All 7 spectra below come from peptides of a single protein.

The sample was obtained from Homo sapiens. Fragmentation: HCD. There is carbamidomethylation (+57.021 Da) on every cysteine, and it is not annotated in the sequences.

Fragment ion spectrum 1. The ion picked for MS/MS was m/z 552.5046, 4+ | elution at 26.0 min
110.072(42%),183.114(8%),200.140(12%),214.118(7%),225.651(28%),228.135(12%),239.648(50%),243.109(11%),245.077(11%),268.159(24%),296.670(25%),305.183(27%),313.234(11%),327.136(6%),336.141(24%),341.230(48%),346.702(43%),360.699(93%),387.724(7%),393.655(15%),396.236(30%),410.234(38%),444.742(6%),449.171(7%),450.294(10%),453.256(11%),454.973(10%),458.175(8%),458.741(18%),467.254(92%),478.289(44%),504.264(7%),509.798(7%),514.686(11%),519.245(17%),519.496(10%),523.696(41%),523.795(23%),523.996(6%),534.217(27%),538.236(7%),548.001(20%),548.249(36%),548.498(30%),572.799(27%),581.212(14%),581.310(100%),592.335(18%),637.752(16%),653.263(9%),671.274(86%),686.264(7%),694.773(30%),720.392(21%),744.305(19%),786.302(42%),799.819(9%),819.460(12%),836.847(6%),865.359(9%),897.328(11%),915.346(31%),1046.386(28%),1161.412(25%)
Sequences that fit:
  RLAHGGQVNLDMEDHRDED (99%)
Peak identities: {"110.072": "immonium H", "200.140": "int. QV-CO", "214.118": "int. VN", "228.135": "int. QV", "239.648": "b4^2+", "243.109": "int. GGQ", "245.077": "y2-H2O", "268.159": "b5^2+", "296.670": "b6^2+", "313.234": "a3", "327.136": "y5-H2O^2+", "336.141": "y5^2+", "341.230": "b3", "360.699": "b7^2+", "393.655": "y6^2+", "410.234": "b8^2+", "449.171": "y7-H2O^2+", "450.294": "a4", "458.175": "y7^2+", "458.741": "b9-NH3^2+", "467.254": "b9^2+", "478.289": "b4", "514.686": "y8-H2O^2+", "523.696": "y8^2+", "523.795": "b10^2+", "534.217": "y4", "538.236": "int. EDHR", "548.001": "precursor-H2O^4+", "548.249": "precursor-NH3^4+", "548.498": "precursor-NH3^4+ isotope", "572.799": "b11-NH3^2+", "581.212": "y9^2+", "581.310": "b11^2+", "592.335": "b6", "637.752": "y10^2+", "653.263": "y5-H2O", "671.274": "y5", "686.264": "y11-NH3^2+", "694.773": "y11^2+", "720.392": "b7", "744.305": "y12^2+", "786.302": "y6", "799.819": "y13-NH3^2+", "819.460": "b8", "836.847": "y14^2+", "865.359": "y15^2+", "897.328": "y7-H2O", "915.346": "y7", "1046.386": "y8", "1161.412": "y9"}

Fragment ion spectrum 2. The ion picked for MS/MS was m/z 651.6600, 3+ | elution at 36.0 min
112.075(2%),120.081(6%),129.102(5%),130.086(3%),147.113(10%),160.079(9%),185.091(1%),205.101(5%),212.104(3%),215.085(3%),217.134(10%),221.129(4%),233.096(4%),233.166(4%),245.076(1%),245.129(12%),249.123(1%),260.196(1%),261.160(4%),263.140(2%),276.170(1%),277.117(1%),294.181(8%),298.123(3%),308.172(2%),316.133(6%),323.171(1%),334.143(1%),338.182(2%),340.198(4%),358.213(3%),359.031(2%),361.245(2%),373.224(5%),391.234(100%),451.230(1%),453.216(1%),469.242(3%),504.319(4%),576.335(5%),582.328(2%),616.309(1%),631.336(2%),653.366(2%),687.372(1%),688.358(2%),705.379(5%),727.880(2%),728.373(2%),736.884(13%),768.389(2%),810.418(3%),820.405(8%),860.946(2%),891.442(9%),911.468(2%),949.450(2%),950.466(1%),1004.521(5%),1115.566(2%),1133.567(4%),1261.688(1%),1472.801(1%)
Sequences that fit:
  MTTFPNKELADESQTLK (99%)
Peak identities: {"120.081": "immonium F", "129.102": "y1-H2O", "130.086": "y1-NH3", "147.113": "y1", "205.101": "a2", "215.085": "b2-H2O", "233.096": "b2", "260.196": "y2", "316.133": "b3-H2O", "334.143": "b3", "340.198": "int. PNK", "361.245": "y3", "469.242": "int. PNKE", "576.335": "y5", "582.328": "int. PNKEL", "631.336": "y11^2+", "653.366": "int. PNKELA", "687.372": "y6-H2O", "688.358": "y12^2+", "705.379": "y6", "727.880": "y13-H2O^2+", "728.373": "y13-NH3^2+", "736.884": "y13^2+", "810.418": "y14^2+", "820.405": "b7", "860.946": "y15^2+", "891.442": "y8", "911.468": "y16^2+", "949.450": "b8", "1004.521": "y9", "1115.566": "b10-H2O", "1133.567": "b10"}

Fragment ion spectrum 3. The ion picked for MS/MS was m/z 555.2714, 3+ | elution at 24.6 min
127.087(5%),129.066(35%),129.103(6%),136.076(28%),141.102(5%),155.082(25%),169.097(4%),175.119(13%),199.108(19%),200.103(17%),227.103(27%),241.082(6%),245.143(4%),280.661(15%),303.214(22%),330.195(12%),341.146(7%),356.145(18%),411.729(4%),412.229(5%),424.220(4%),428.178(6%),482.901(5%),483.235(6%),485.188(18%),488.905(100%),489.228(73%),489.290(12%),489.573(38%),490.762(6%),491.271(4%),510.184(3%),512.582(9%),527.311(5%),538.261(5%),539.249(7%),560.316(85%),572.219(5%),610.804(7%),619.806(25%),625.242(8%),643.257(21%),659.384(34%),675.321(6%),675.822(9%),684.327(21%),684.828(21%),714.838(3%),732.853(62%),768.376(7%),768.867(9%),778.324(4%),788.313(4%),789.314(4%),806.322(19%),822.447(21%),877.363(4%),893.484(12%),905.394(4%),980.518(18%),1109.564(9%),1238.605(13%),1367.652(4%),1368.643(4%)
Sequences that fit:
  GAAPEEESAYVAGEKR (99%)
Peak identities: {"129.066": "b2", "136.076": "immonium Y", "141.102": "int. AP-CO", "169.097": "int. AP", "175.119": "y1", "199.108": "int. PE-CO", "200.103": "b3", "227.103": "int. PE", "245.143": "y4^2+", "280.661": "y5^2+", "303.214": "y2", "330.195": "y6^2+", "356.145": "int. PEE", "411.729": "y7^2+", "485.188": "int. PEEE", "488.905": "y13^3+", "490.762": "y9^2+", "512.582": "y14^3+", "560.316": "y5", "572.219": "int. PEEES", "610.804": "y11-H2O^2+", "619.806": "y11^2+", "643.257": "int. PEEESA", "659.384": "y6", "675.321": "y12-H2O^2+", "675.822": "y12-H2O^2+ isotope", "684.327": "y12^2+", "684.828": "y12^2+ isotope", "732.853": "y13^2+", "768.376": "y14^2+", "822.447": "y7", "893.484": "y8", "980.518": "y9", "1109.564": "y10", "1238.605": "y11", "1367.652": "y12"}

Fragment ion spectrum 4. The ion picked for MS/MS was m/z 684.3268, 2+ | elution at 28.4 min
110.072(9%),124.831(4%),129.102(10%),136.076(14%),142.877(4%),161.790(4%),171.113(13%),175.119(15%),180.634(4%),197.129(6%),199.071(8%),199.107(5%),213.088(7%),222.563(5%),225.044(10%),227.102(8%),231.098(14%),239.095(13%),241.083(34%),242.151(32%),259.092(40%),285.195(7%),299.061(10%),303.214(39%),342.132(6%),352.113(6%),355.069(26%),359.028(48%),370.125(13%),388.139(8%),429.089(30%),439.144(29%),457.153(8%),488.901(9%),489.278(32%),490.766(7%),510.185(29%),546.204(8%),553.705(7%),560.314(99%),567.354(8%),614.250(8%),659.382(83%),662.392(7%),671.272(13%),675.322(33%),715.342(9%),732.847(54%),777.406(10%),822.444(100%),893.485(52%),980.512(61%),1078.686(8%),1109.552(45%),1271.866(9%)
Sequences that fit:
  EEESAYVAGEKR (99%)
Peak identities: {"136.076": "immonium Y", "171.113": "int. VA", "175.119": "y1", "231.098": "a2", "241.083": "b2-H2O", "259.092": "b2", "303.214": "y2", "370.125": "b3-H2O", "388.139": "b3", "457.153": "b4-H2O", "489.278": "y4", "490.766": "y9^2+", "546.204": "b5", "560.314": "y5", "659.382": "y6", "675.322": "precursor-H2O^2+", "822.444": "y7", "893.485": "y8", "980.512": "y9", "1109.552": "y10"}

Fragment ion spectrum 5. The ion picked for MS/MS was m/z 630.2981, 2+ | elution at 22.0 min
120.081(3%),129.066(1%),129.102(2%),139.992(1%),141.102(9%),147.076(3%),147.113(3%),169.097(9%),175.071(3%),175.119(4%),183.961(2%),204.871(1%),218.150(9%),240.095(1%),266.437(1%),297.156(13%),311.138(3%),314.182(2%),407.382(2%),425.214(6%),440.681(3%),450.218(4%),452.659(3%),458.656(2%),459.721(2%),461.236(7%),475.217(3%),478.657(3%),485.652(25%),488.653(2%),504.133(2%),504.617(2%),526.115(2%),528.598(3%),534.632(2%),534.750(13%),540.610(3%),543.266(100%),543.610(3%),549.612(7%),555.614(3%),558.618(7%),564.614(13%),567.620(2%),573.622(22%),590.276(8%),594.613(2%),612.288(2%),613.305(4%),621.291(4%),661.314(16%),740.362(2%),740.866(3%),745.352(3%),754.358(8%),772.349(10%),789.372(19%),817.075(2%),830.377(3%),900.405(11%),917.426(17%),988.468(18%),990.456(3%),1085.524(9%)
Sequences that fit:
  SSPAQQAENEAK (99%)
Peak identities: {"129.102": "y1-H2O", "141.102": "int. PA-CO", "147.076": "a2", "147.113": "y1", "169.097": "int. PA", "175.071": "b2", "218.150": "y2", "297.156": "int. PAQ", "425.214": "int. PAQQ", "450.218": "y8-H2O^2+", "461.236": "y4", "534.750": "y10-NH3^2+", "543.266": "y10^2+", "590.276": "y5", "621.291": "precursor-H2O^2+", "661.314": "y6", "772.349": "y7-NH3", "789.372": "y7", "900.405": "y8-NH3", "917.426": "y8", "988.468": "y9", "1085.524": "y10"}

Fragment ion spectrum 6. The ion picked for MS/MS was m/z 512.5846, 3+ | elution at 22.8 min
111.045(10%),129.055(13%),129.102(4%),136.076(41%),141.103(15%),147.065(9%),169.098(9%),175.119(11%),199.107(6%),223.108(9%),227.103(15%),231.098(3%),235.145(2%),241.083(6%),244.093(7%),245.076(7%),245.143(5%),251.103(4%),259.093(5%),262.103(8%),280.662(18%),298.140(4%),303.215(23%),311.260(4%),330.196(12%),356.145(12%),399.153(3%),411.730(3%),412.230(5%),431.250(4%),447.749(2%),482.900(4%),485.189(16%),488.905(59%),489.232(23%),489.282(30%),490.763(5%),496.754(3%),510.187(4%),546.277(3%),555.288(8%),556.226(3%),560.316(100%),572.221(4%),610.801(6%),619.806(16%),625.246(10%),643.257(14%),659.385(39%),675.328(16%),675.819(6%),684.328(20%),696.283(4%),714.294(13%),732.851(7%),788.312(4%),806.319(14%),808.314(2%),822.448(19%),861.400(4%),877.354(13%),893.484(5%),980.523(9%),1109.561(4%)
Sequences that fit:
  APEEESAYVAGEKR (99%)
Peak identities: {"136.076": "immonium Y", "141.103": "a2", "169.098": "b2", "175.119": "y1", "199.107": "int. PE-CO", "227.103": "int. PE", "231.098": "int. EE-CO", "241.083": "int. EE-H2O", "245.143": "y4^2+", "259.093": "int. EE", "280.662": "y5^2+", "298.140": "b3", "303.215": "y2", "330.196": "y6^2+", "356.145": "int. PEE", "411.730": "y7^2+", "485.189": "int. PEEE", "488.905": "y13^3+", "489.282": "y4", "490.763": "y9^2+", "546.277": "y10-H2O^2+", "555.288": "y10^2+", "556.226": "b5", "560.316": "y5", "572.221": "int. PEEES", "610.801": "y11-H2O^2+", "619.806": "y11^2+", "625.246": "b6-H2O", "643.257": "b6", "659.385": "y6", "675.328": "y12-H2O^2+", "675.819": "y12-NH3^2+", "684.328": "y12^2+", "696.283": "b7-H2O", "714.294": "b7", "732.851": "y13^2+", "822.448": "y7", "877.354": "b8", "893.484": "y8", "980.523": "y9", "1109.561": "y10"}

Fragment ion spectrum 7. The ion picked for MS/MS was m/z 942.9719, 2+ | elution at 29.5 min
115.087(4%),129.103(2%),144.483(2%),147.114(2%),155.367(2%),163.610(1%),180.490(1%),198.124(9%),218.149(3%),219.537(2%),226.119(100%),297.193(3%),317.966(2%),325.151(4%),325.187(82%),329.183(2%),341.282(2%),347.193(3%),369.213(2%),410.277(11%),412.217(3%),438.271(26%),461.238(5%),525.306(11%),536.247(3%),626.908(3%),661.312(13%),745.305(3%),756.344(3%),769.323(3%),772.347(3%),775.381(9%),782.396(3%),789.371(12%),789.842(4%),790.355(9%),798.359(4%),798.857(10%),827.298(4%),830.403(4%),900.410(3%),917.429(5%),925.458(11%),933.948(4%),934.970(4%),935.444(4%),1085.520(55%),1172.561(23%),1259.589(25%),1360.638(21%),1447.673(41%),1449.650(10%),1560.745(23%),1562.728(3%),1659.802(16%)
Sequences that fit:
  PQVLSTSSPAQQAENEAK (99%)
Peak identities: {"129.103": "y1-H2O", "147.114": "y1", "198.124": "a2", "218.149": "y2", "226.119": "b2", "297.193": "a3", "325.187": "b3", "329.183": "y3-H2O", "347.193": "y3", "410.277": "a4", "438.271": "b4", "461.238": "y4", "525.306": "b5", "661.312": "y6", "772.347": "y7-NH3", "782.396": "b8-H2O", "789.371": "y7", "830.403": "y16^2+", "900.410": "y8-NH3", "917.429": "y8", "933.948": "precursor-H2O^2+", "1085.520": "y10", "1172.561": "y11", "1259.589": "y12", "1360.638": "y13", "1447.673": "y14", "1560.745": "y15", "1659.802": "y16"}

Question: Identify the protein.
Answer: NSFL1 cofactor p47 (NSFL1C, Q9UNZ2).

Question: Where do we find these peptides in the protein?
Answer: GAAPEEESAYVAGEKR (158-173), APEEESAYVAGEKR (160-173), EEESAYVAGEKR (162-173), RLAHGGQVNLDMEDHRDED (224-242), PQVLSTSSPAQQAENEAK (265-282), SSPAQQAENEAK (271-282), MTTFPNKELADESQTLK (340-356).

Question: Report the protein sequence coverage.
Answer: Out of 370 residues, 70; that is 19%.